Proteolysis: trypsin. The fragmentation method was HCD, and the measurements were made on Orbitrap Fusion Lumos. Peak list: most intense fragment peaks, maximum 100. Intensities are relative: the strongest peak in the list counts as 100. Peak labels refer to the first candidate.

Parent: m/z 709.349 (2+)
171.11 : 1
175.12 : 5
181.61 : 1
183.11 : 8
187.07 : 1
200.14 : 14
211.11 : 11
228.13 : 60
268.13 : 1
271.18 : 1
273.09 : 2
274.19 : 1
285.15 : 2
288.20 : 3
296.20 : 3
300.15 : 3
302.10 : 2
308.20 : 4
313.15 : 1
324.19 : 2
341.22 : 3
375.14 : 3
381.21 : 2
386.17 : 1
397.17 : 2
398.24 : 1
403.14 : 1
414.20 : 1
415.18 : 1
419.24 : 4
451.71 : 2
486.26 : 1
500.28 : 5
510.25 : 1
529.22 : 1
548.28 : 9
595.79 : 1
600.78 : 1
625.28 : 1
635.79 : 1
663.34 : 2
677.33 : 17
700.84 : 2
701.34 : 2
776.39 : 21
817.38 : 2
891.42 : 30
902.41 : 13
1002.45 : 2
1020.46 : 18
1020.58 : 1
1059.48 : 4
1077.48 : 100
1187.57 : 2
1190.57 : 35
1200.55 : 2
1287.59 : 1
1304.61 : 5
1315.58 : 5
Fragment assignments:
171.11	internal IG
175.12	y1+
187.07	internal GE
200.14	a2+
211.11	b2-NH3+
228.13	b2+
271.18	y2-NH3+
285.15	internal NIG
288.20	y2+
300.15	internal IGE
302.10	internal GED
324.19	b3-NH3+
341.22	b3+
381.21	b4-NH3+
398.24	b4+
414.20	internal NIGE
415.18	internal IGED
419.24	y3+
510.25	b5-NH3+
548.28	y4+
595.79	y10++
625.28	b6-NH3+
677.33	y5+
700.84	precursor-NH3++
701.34	precursor-NH3++ isotope
776.39	y6+
891.42	y7+
1002.45	y8-H2O+
1020.46	y8+
1059.48	y9-H2O+
1077.48	y9+
1190.57	y10+
1287.59	y11-NH3+
1304.61	y11+
Ranking:
#1 LNIGEDVEEMLR (very high)
Elemental formula: C59H100N16O22S
Calculated mass: 1416.6919 Da
Matched intensity: 84%
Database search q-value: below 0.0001
Precursor neutral mass: 1416.683 Da
Order not fixed by the main ion series: none